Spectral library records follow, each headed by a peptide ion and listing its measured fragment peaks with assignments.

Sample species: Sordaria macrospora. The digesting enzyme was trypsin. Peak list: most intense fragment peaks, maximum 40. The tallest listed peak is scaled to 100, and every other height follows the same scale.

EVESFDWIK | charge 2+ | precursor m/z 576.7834
[
84.045   13 = immonium E-H2O
84.081   6 = immonium K-NH3
86.097   7 = immonium L/I
102.055   40 = a1
120.081   29 = immonium F
129.102   8 = y1-H2O
130.086   13 = y1-NH3
147.113   29 = y1
159.091   20 = immonium W
171.077   7
183.113   100
199.071   11 = internal ES-H2O
201.123   85 = a2
207.112   5
211.108   32 = b2-H2O
217.082   6 = internal ES
229.118   16 = b2
260.198   21 = y2
272.175   5
302.114   11 = internal DW
340.149   7 = b3-H2O
350.135   14 = internal SFD
409.171   5
446.275   25 = y3
449.181   8 = internal FDW
461.166   9
470.261   5
479.176   6 = internal ESFD
508.224   7
536.213   10 = internal SFDW
561.303   34 = y4
619.250   5
647.240   8
665.257   5
708.371   23 = y5
735.401   5
795.406   56 = y6
857.397   5
906.439   20 = y7-H2O
924.446   40 = y7
]
Match confidence: almost certain, 99%